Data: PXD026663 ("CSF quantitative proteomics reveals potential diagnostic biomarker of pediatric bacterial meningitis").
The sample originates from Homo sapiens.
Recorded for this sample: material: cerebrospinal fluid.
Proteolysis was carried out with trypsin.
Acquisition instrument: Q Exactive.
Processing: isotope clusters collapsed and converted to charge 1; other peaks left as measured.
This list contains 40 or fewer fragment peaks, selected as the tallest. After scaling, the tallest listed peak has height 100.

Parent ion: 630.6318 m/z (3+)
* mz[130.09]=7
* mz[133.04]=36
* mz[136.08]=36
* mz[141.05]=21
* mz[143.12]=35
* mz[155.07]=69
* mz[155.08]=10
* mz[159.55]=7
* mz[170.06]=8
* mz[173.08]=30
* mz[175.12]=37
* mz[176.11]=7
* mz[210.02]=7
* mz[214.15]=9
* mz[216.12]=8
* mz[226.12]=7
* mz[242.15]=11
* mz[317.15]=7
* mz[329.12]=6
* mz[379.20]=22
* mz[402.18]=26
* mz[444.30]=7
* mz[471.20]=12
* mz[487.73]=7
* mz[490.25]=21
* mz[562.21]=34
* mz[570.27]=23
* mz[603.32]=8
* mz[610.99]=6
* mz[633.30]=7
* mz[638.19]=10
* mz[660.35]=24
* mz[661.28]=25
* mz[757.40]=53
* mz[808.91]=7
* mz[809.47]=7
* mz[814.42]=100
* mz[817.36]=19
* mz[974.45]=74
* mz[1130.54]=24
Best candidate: [+57.0215]-LAC[+57.0215]C[+57.0215]VVGVC[+57.0215]GPGLWER
Confidence: 70%
Other candidates: other 30%
Observed mass: 1888.874 Da
Peak labels: 133.04 = immonium C(cam), 143.12 = a1, 155.08 = GP internal, 175.12 = y1, 214.15 = a2, 242.15 = b2, 379.20 = y6 2+, 402.18 = b3, 487.73 = y8 2+, 490.25 = y3, 562.21 = b4, 603.32 = y4, 660.35 = y5, 661.28 = b5, 757.40 = y6, 814.42 = y7, 817.36 = b7, 974.45 = y8, 1130.54 = y10